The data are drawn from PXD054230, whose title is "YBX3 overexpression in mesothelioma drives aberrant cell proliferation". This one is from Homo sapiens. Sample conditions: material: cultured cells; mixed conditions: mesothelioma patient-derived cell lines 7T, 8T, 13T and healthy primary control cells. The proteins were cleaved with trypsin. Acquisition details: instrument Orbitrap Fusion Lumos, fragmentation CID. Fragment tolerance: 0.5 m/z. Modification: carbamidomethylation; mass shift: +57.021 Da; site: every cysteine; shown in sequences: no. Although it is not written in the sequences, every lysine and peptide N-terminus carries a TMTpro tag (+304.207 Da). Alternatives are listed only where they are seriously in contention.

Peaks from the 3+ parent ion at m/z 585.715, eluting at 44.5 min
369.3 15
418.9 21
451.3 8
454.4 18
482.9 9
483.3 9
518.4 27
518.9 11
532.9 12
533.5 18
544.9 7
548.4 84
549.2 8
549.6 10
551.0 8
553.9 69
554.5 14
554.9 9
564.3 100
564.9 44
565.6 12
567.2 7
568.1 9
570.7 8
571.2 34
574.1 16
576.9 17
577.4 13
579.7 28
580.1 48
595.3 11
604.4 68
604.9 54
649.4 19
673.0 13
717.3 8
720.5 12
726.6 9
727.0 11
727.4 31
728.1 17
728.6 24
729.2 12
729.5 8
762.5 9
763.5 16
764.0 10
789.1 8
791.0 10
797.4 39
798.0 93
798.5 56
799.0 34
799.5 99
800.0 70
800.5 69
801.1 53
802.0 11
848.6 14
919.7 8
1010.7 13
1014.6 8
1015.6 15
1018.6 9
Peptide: KVAGAATPK (very high)
PTMs: only the fixed ones
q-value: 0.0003
Protein: Histone H1.3 (H1-3, P16402)
Location: 141-149
Organism: Homo sapiens
Order not fixed by the main ion series: none
Ions assigned:
369.3 15 b1++
418.9 21 b2++
451.3 8 y1
454.4 18 b3++
482.9 9 b4++
483.3 9 n/a
518.4 27 b5++
518.9 11 n/a
532.9 12 n/a
533.5 18 n/a
544.9 7 b6-H2O++
548.4 84 y2
549.2 8 n/a
549.6 10 n/a
551.0 8 n/a
553.9 69 b6++
554.5 14 n/a
554.9 9 n/a
564.3 100 n/a
564.9 44 n/a
565.6 12 n/a
567.2 7 n/a
568.1 9 n/a
570.7 8 n/a
571.2 34 n/a
574.1 16 n/a
576.9 17 n/a
577.4 13 n/a
579.7 28 n/a
580.1 48 precursor-H2O+++
595.3 11 n/a
604.4 68 b7++
604.9 54 n/a
649.4 19 y3
673.0 13 n/a
717.3 8 n/a
720.5 12 y4
726.6 9 n/a
727.0 11 n/a
727.4 31 n/a
728.1 17 n/a
728.6 24 n/a
729.2 12 n/a
729.5 8 n/a
762.5 9 n/a
763.5 16 n/a
764.0 10 n/a
789.1 8 n/a
791.0 10 n/a
797.4 39 n/a
798.0 93 n/a
798.5 56 n/a
799.0 34 n/a
799.5 99 n/a
800.0 70 n/a
800.5 69 n/a
801.1 53 n/a
802.0 11 n/a
848.6 14 y6
919.7 8 y7
1010.7 13 n/a
1014.6 8 n/a
1015.6 15 n/a
1018.6 9 y8